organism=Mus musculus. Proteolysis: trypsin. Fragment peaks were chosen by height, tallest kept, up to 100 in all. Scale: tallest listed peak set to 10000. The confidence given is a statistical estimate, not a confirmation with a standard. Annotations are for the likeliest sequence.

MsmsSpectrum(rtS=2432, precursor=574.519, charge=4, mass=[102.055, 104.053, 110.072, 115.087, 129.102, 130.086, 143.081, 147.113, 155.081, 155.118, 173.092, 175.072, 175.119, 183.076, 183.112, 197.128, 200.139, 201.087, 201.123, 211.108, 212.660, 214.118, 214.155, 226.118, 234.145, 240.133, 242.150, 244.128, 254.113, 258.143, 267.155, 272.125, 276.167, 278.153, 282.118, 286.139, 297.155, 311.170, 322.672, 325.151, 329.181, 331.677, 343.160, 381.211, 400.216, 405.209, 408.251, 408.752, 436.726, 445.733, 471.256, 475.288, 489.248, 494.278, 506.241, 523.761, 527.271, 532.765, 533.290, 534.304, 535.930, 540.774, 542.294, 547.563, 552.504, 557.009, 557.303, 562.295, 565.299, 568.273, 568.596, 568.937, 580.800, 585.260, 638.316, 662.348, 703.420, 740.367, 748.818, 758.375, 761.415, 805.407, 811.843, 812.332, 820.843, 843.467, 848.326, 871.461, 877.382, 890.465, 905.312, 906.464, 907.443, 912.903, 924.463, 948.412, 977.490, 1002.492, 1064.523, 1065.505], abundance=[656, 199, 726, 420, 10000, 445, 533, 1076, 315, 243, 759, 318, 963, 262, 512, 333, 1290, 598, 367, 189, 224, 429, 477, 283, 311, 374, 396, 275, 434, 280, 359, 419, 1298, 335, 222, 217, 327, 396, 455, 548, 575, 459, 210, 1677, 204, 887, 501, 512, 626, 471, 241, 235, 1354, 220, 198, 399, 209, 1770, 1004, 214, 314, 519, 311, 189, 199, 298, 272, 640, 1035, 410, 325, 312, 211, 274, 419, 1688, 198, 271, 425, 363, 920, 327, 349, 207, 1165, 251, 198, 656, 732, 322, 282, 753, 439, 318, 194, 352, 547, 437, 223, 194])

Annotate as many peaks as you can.
175.12 -> y1+ +R; 276.17 -> y2+ +T; 405.21 -> y3+ +E; 267.16 -> y4++ +K; 662.35 -> y5+ +E; 331.68 -> y5++; 761.42 -> y6+ +V; 381.21 -> y6++; 890.47 -> y7+ +E; 445.73 -> y7++; 977.49 -> y8+ +S; 489.25 -> y8++; 1064.52 -> y9+ +S; 532.77 -> y9++; 748.82 -> y13++; 820.84 -> y15++ +GS; 547.56 -> y15+++; 877.38 -> y16++ +L; 585.26 -> y16+++; 912.90 -> y17++ +A; 200.14 -> b2+ +AK; 329.18 -> b3+ +E; 400.22 -> b4+ +A; 471.26 -> b5+ +A; 542.29 -> b6+ +A; 540.77 -> b12++; 322.67 -> y5-H2O++; 436.73 -> y7-H2O++; 523.76 -> y9-H2O++; 811.84 -> y15-H2O++; 812.33 -> y15-NH3++; 183.11 -> b2-NH3+; 311.17 -> b3-H2O+; 115.09 -> AA-CO internal; 143.08 -> AA internal; 173.09 -> EA-CO internal; 175.07 -> SS internal; 183.08 -> EA-H2O internal; 201.09 -> EA internal; 214.12 -> AAA internal; 240.13 -> KE-H2O internal; 242.15 -> ALG internal; 254.11 -> EAA-H2O internal; 258.14 -> KE internal; 272.13 -> EAA internal; 282.12 -> GSH internal; 343.16 -> EAAA internal; 102.06 -> imm E; 110.07 -> imm H

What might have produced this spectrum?
AKEAAALGSHGSC[Trioxidation]SSEVEKETR, 90%

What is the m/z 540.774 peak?
That peak, m/z 540.774, is b12++: the first 12 residues (AKEAAALGSHGS), charge 2+.

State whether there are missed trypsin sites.
Uncut after K2 and K19; total 2.

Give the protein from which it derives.
V-type proton ATPase subunit G 1 (Atp6v1g1, Q9CR51), residues 57 to 78.

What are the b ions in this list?
b2, b3, b4, b5, b6 and b12.